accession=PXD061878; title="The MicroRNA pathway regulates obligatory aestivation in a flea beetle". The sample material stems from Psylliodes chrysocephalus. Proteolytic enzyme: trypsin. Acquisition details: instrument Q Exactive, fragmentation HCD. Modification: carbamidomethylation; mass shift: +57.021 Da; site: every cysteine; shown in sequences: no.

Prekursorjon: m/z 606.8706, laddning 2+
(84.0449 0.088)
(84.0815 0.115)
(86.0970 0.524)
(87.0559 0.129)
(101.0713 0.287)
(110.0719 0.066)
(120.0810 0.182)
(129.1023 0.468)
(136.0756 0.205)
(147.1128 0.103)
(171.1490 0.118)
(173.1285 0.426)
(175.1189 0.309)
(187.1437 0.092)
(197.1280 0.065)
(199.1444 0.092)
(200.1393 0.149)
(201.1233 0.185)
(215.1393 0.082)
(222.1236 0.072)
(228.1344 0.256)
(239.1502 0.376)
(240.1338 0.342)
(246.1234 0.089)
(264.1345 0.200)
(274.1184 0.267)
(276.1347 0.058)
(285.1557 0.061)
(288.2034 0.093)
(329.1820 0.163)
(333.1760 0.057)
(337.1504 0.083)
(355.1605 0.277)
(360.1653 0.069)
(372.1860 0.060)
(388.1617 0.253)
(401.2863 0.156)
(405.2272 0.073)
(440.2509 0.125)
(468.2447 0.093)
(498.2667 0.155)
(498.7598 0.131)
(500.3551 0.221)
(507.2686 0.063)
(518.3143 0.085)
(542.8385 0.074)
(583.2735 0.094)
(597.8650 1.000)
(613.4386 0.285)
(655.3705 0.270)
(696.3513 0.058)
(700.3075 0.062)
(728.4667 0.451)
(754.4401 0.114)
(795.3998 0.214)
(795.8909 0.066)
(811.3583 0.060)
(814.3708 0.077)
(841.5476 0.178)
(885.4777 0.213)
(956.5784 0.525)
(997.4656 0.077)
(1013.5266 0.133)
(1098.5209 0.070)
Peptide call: QKDIDIVIIR - near certain
Modified residues: none
Mass error: +2.4 ppm
Bonds covered: 9 of 9
Protein: Isopropylmalate dehydrogenase-like domain-containing protein (PSYICH_LOCUS4458, A0A9P0CR28)
Observed mass: 1211.727 Da
Peak identities:
m/z 84.0449: Q-NH3 immonium
m/z 84.0815: K-NH3 immonium
m/z 86.0970: L/I immonium
m/z 101.0713: a1
m/z 175.1189: y1
m/z 239.1502: b2-H2O
m/z 240.1338: b2-NH3
m/z 288.2034: y2
m/z 355.1605: b3-NH3
m/z 372.1860: b3
m/z 401.2863: y3
m/z 468.2447: b4-NH3
m/z 500.3551: y4
m/z 542.8385: y9++
m/z 583.2735: b5-NH3
m/z 597.8650: precursor-H2O++
m/z 613.4386: y5
m/z 696.3513: b6-NH3
m/z 728.4667: y6
m/z 841.5476: y7
m/z 956.5784: y8